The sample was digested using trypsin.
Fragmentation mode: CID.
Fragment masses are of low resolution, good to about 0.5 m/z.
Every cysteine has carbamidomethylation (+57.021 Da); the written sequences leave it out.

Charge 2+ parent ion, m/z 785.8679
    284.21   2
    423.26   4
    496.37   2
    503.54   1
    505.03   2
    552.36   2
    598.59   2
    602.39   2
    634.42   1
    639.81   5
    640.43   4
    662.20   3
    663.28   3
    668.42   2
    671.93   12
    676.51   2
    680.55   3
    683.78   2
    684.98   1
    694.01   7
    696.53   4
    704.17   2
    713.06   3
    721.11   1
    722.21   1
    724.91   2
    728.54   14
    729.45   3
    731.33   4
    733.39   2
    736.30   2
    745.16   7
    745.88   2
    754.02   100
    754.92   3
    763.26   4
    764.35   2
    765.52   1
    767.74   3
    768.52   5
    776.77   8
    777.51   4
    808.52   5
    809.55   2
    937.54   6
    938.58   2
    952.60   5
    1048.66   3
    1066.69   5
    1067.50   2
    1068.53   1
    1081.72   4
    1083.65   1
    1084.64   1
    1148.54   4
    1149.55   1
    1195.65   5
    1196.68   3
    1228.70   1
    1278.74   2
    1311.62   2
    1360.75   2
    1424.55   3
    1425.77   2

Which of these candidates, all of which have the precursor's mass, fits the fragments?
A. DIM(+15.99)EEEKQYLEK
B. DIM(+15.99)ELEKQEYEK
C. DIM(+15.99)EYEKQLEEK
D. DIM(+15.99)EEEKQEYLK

Answer: D (DIM(+15.99)EEEKQEYLK). How many b and y ions match? 14 for A, 9 for B, 9 for C and 17 for D.

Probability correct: 99%
Labelled peaks:
m/z 423.26: y3
m/z 552.36: y4
m/z 680.55: y5
m/z 808.52: y6
m/z 937.54: y7
m/z 1066.69: y8
m/z 1195.65: y9
m/z 671.93: y10++
m/z 728.54: y11++
m/z 763.26: b6
m/z 1148.54: b9
m/z 1311.62: b10
m/z 1424.55: b11
m/z 1048.66: y8-H2O
m/z 776.77: p-H2O++
m/z 764.35: b6 13C
m/z 809.55: y6 13C
m/z 938.58: y7 13C
m/z 1067.50: y8 13C
m/z 1149.55: b9 13C
m/z 1196.68: y9 13C